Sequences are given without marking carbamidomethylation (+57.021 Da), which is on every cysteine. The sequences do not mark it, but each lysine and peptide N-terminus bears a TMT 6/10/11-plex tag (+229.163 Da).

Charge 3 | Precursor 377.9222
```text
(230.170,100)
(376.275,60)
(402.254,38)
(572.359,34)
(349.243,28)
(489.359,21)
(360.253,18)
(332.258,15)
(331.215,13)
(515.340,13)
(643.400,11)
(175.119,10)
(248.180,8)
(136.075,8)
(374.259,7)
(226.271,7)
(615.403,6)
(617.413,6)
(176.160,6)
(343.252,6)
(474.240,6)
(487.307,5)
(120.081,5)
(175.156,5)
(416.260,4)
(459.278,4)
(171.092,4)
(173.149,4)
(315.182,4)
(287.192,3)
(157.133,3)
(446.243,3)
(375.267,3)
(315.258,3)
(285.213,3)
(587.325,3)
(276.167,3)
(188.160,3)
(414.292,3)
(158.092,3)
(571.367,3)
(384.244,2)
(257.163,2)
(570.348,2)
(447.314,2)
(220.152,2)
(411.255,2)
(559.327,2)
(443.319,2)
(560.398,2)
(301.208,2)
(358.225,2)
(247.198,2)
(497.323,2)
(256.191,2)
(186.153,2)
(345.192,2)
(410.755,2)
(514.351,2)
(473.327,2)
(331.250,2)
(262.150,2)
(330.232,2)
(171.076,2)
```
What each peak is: 376.275 is y1 | 489.359 is y2 | 560.398 is y3 | 617.413 is y4 | 331.215 is b1 | 402.254 is b2 | 515.340 is b3 | 572.359 is b4 | 643.400 is b5 | 384.244 is b2-18 | 497.323 is b3-18 | 374.259 is a2 | 615.403 is a5 | 230.170 is whole tag
Matches:
1. TAIGALK [almost certain]
PTMs: only the fixed ones
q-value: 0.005
Organism: Homo sapiens
Neutral mass: 1130.745 Da

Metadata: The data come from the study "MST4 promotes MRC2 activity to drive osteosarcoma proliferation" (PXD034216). Sample species: Homo sapiens. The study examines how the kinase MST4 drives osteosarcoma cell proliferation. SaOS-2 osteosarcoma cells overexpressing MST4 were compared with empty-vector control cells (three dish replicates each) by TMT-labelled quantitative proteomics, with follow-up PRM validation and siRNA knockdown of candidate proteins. The sample: strain: SaOS-2; material: osteosarcoma cells; tmt mix: MST4 overexpression and empty vector control, three replicates each. The proteins were cleaved with trypsin. Acquisition: HCD on Orbitrap Fusion.